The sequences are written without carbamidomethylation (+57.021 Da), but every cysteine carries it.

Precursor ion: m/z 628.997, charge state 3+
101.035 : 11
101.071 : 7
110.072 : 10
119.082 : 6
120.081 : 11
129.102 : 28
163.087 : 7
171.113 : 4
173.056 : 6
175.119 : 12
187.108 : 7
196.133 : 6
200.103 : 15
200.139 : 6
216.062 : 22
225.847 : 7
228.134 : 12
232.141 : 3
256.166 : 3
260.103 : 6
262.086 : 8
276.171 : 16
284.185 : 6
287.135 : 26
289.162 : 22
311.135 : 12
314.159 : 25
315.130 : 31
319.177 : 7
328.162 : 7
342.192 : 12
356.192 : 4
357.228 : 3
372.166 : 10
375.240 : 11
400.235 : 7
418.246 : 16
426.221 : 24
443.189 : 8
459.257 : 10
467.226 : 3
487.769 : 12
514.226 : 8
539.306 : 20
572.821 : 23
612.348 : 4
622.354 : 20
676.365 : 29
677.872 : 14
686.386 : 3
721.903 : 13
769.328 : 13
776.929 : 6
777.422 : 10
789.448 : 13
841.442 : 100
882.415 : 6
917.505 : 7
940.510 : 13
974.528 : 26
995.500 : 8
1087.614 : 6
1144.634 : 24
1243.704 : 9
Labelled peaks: 101.035 = b1 | 101.071 = immonium Q | 110.072 = immonium H | 171.113 = int(GL) | 175.119 = y1 | 200.103 = int(QA) | 200.139 = int(VQ-CO) | 216.062 = b2 | 228.134 = int(VQ) | 232.141 = y2 | 287.135 = a3 | 289.162 = y3 | 315.130 = b3 | 328.162 = int(QAQ) | 356.192 = int(AQVG) | 426.221 = y4 | 443.189 = b4 | 459.257 = y8 2+ | 487.769 = y9 2+ | 514.226 = b5 | 539.306 = y5 | 572.821 = y11 2+ | 622.354 = y12 2+ | 676.365 = y6 | 677.872 = y13-NH3 2+ | 686.386 = y13 2+ | 721.903 = y14 2+ | 777.422 = y15-NH3 2+ | 789.448 = y7 | 917.505 = y8 | 974.528 = y9 | 1087.614 = y10 | 1144.634 = y11 | 1243.704 = y12
Likeliest peptide: (carb)-GDVQAQVGLGQLHLHGGR [probable, 90%]
Modifications: carbamylation on the N-terminus; Elemental formula: C79H129N29O25; Share of listed intensity explained: 56%; Cleavages seen: 17 of 17; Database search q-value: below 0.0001; Protein: Protein sel-1 homolog 1 (Sel1l, Q9Z2G6); Measured neutral mass: 1883.969 Da

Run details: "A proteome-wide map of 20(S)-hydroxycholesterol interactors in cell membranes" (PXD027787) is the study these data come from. The sample analysed here came from Mus musculus. Recorded for this sample: strain: NIH3T3; material: cell lysate; extract: biotinylated 20(S)-hydroxycholesterol probe pulldown. Proteolysis was carried out with trypsin. The peptide ions were fragmented by HCD.